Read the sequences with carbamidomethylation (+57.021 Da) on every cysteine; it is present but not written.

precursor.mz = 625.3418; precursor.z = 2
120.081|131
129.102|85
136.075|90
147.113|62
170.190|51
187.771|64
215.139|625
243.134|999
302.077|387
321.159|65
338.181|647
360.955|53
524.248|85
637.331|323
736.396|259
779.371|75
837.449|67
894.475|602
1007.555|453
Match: IEIGTVLADYR, high, 99%
Modified residues: none
Chemical formula: C56H92N14O18
Calculated monoisotopic mass: 1248.6714 Da
Precursor error: -1.9 ppm
Backbone bonds with an ion: 7 of 10
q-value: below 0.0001
Protein: Cell shape-determining protein MreB (mreB, A0A3Q8CCE8)
Neutral mass: 1248.669 Da
Order taken from the database: I1-E2, A8-D9, Y10-R11
Annotated peaks: 136.075 imm(Y), 215.139 a2, 243.134 b2, 321.159 y2-NH3, 338.181 y2, 524.248 y4, 637.331 y5, 736.396 y6, 837.449 y7, 894.475 y8, 1007.555 y9

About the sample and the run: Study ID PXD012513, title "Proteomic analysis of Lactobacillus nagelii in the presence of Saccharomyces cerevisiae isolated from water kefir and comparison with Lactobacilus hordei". The sample: organism: Liquorilactobacillus hordei; strain: TMW 1.1822; material: whole culture cells; treatment: none (single culture); time: 10 hour; medium: water kefir medium. Digestion protease: trypsin. Fragmentation by HCD; spectra measured on Q Exactive HF.